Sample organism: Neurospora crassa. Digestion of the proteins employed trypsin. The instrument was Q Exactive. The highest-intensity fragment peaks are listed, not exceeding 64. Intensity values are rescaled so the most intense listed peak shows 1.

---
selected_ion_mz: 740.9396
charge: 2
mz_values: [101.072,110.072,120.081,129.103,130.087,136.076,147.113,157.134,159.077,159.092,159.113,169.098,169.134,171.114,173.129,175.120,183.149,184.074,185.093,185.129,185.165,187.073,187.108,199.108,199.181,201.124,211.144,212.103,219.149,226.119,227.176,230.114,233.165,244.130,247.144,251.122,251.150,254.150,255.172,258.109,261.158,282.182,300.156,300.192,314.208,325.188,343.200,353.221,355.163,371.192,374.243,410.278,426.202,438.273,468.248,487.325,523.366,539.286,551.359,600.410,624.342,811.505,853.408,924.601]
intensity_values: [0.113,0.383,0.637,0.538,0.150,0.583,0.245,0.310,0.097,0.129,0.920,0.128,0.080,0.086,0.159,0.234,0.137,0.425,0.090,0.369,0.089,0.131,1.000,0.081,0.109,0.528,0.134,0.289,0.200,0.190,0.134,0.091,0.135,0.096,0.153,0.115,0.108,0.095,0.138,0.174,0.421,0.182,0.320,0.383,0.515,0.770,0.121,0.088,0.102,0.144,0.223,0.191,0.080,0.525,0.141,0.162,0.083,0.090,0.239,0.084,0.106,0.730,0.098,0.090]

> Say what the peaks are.
  147.113 y1 +K
  261.158 y2 +N
  374.243 y3 +I
  487.325 y4 +L
  600.410 y5 +L
  811.505 y7 +PN
  187.108 b2 +SV
  300.192 b3 +L
  129.103 y1-H2O
  130.087 y1-NH3
  244.130 y2-NH3
  169.098 b2-H2O
  282.182 b3-H2O
  353.221 b4-H2O
  468.248 b5-H2O
  539.286 b6-H2O
  159.113 a2
  258.109 int ADA
  300.156 int LAD
  325.188 int LPN
  371.192 int LADA
  438.273 int LPNL
  551.359 int PNLLI

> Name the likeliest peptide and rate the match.
SVLADALPNLLINK, probability 99%

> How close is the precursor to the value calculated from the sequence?
We calculate m/z 740.9403, so the error is -1.0 ppm.